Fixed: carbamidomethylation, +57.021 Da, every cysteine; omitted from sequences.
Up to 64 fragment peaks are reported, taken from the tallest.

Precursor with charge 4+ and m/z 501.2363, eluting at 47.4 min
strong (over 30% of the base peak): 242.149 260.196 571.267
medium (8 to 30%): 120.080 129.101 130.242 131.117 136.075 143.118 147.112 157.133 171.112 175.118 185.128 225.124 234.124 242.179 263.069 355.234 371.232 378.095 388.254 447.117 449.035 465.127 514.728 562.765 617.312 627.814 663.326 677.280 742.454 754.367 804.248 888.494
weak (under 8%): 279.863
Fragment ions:
y1 +R	175.118
y5	617.312
y6 +H	754.367
y8++ +CN	514.728
y9++ +L	571.267
y10++ +I	627.814
y11++ +A	663.326
b2 +M[Oxidation]D	263.069
b3 +D	378.095
b4 +S	465.127
b6 +VL	677.280
b4-H2O	447.117
imm F	120.080
Top candidate: M[Oxidation]DDSVLAILCNHSFHAR
ID confidence: 0.99
Molecular formula: C84H132N26O27S2 | Theoretical neutral mass: 2000.9197 Da | Precursor mass error: -1.8 ppm | Share of listed intensity explained: 32% | Protein: BRCA1-associated protein homolog 2 (brap-2, Q95QN6) | Position in protein: 267-283 | Taxon: Caenorhabditis elegans | Residues whose order the peaks leave open: M1-D2, V5-L6, C10-N11, S13-A16

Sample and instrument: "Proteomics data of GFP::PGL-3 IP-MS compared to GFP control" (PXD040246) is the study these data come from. Organism: Caenorhabditis elegans. The sample was digested using trypsin. Instrument = Orbitrap Exploris 480; fragmentation = HCD.